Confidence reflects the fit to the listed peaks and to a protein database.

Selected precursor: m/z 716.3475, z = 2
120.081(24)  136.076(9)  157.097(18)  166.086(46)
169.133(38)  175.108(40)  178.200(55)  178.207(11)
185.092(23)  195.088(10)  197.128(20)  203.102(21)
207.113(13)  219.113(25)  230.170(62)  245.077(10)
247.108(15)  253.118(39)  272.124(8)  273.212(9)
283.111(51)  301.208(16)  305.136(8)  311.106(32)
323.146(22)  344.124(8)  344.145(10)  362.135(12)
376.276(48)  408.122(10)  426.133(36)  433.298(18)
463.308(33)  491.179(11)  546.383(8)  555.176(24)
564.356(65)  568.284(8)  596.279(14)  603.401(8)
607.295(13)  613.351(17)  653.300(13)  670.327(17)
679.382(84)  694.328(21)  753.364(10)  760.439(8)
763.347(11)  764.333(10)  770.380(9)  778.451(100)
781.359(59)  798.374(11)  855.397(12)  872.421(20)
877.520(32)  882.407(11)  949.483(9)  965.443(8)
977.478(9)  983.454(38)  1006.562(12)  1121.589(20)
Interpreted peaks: 376.276: y1 +K(+229.16); 463.308: y2 +S; 564.356: y3 +T; 679.382: y4 +D; 778.451: y5 +V; 877.520: y6 +V; 1006.562: y7 +E; 1121.589: y8 +D; 311.106: b2 +M(+15.99)Y; 426.133: b3 +D; 555.176: b4 +E; 760.439: y5-H2O; 247.108: b2-CH4SO; 362.135: b3-CH4SO; 408.122: b3-H2O; 491.179: b4-CH4SO; 283.111: a2; 344.145: internal DEV; 136.076: immonium Y; 230.170: whole tag
Ranked matches:
  M(+15.99)YDEVVDTSK(+229.16): 99%
Modified residues: oxidation on M1 and a TMT 6/10/11-plex tag on K10 | Precursor error: +0.2 ppm | Matched intensity: 45% | Protein match: Acetoacetyl-CoA synthetase (Aacs, Q9D2R0) | Protein positions: 76-85 | Neutral mass: 1430.680 Da

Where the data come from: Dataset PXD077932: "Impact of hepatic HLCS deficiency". Organism(s): Mus musculus. Sample details: run type: fraction series; material: liver; genotype: Hlcs floxed; time: 24 h fasted; tmt mix: eGFP-injected control and iCre-injected Hlcs liver knockout; fraction: 15. The protease used was trypsin. MS2 spectra: HCD, acquired on Orbitrap Fusion Lumos.